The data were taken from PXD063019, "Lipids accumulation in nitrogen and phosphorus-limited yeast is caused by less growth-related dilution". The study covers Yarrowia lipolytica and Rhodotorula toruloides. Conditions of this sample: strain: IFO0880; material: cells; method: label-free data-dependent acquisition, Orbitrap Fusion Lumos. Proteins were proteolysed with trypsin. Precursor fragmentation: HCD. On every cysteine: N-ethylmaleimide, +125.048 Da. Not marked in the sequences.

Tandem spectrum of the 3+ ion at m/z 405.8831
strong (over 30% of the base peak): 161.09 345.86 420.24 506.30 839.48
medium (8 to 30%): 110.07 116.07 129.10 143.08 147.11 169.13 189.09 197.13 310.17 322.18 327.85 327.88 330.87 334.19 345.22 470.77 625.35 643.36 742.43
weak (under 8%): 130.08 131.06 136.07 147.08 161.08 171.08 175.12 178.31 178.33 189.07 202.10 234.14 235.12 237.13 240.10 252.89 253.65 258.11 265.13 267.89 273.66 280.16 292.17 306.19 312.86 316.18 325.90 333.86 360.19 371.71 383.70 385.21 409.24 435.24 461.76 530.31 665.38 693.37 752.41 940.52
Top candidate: TSSTPVHPVYK
Probability correct: 0.99
Chemical formula: C55H86N14O17 | Monoisotopic mass: 1214.6295 Da | Mass error: -1.7 ppm | Share of listed intensity explained: 61% | Cleavages seen: 9 of 10 | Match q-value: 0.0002 | Order not shown by the fragments: T1-S2
Fragment annotation:
| m/z | ion |
|---|---|
| 110.07 | immonium H |
| 129.10 | y1-H2O |
| 130.08 | y1-NH3 |
| 136.07 | immonium Y |
| 147.11 | y1 |
| 161.09 | a2 |
| 169.13 | internal PV-CO |
| 171.08 | b2-H2O |
| 189.09 | b2 |
| 197.13 | internal PV |
| 235.12 | internal HP |
| 253.65 | y4++ |
| 258.11 | b3-H2O |
| 292.17 | y2-H2O |
| 310.17 | y2 |
| 322.18 | y5++ |
| 334.19 | internal PVH |
| 360.19 | internal PVY |
| 371.71 | y6++ |
| 385.21 | internal STPV |
| 409.24 | y3 |
| 420.24 | y7++ |
| 435.24 | internal TPVH |
| 461.76 | y8-H2O++ |
| 470.77 | y8++ |
| 506.30 | y4 |
| 530.31 | internal PVHPV |
| 643.36 | y5 |
| 693.37 | internal PVHPVY |
| 742.43 | y6 |
| 839.48 | y7 |
| 940.52 | y8 |